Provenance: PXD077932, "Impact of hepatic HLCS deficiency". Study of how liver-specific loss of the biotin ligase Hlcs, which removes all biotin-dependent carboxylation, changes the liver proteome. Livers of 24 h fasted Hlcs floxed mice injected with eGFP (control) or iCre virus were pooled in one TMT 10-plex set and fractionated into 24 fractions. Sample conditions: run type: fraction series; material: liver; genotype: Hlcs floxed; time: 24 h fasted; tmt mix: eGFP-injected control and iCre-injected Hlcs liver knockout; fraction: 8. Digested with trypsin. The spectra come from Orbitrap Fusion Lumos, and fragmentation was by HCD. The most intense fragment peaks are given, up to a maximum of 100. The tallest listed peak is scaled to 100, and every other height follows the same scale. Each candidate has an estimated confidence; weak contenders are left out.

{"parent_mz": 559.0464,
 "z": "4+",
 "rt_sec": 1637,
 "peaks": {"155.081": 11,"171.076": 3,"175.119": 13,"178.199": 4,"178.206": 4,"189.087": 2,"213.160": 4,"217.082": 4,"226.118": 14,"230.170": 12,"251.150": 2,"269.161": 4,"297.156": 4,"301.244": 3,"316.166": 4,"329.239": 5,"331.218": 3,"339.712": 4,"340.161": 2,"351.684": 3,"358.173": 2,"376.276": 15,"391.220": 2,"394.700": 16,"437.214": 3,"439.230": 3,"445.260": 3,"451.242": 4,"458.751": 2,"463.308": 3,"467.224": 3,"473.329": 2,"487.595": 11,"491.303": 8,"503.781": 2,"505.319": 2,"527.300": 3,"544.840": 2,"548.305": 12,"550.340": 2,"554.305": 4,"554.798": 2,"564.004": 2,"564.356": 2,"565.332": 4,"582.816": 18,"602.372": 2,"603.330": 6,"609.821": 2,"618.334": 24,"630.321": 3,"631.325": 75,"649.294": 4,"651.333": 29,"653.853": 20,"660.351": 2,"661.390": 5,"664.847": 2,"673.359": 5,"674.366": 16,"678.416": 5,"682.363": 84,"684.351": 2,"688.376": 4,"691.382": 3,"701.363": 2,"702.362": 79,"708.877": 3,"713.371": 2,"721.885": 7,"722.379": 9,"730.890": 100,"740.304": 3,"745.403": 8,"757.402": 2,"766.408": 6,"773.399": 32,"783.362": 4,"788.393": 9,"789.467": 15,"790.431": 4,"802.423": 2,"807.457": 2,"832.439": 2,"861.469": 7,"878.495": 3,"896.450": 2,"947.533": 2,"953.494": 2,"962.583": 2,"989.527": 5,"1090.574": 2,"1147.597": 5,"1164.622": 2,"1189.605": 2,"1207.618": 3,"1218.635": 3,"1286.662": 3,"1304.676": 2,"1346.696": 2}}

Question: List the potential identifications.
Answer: [TMT6plex]-TGGDAAAPGAAGTQAELPHRR [firm, 99%]

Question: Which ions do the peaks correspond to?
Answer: 155.08 (int(PG)), 175.12 (y1), 226.12 (int(APG)), 230.17 (whole tag), 297.16 (int(AAPG)), 331.22 (b1), 339.71 (y5++), 358.17 (int(AGTQ)), 391.22 (int(PHR)), 445.26 (b3), 487.60 (y14+++), 503.78 (y8++), 548.31 (y4-NH3), 554.31 (y9++), 565.33 (y4), 582.82 (y10++), 603.33 (a5), 609.82 (y11-NH3++), 618.33 (y11++), 631.33 (b5), 653.85 (y12++), 661.39 (y5-NH3), 673.36 (y13-H2O++), 674.37 (a6), 678.42 (y5), 682.36 (y13++), 684.35 (b6-H2O), 702.36 (b6), 721.89 (y14-H2O++), 722.38 (y14-NH3++), 730.89 (y14++), 745.40 (a7), 757.40 (y15-H2O++), 766.41 (y15++), 773.40 (b7), 790.43 (y6-NH3), 807.46 (y6), 861.47 (y7-NH3), 878.50 (y7), 989.53 (y8-NH3), 1090.57 (y9-NH3), 1147.60 (y10-NH3), 1164.62 (y10), 1218.64 (y11-NH3), 1346.70 (y13-NH3)

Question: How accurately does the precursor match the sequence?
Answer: Calculated m/z: 559.0463; error: +0.1 ppm.

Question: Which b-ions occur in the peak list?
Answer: b1, b3, b5, b6 and b7.

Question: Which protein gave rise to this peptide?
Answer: Protein ERGIC-53 (Lman1, Q9D0F3), residues 33 to 53.

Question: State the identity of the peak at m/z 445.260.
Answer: The signal at m/z 445.260 corresponds to b3, namely the first 3 residues (TGG), charge 1+.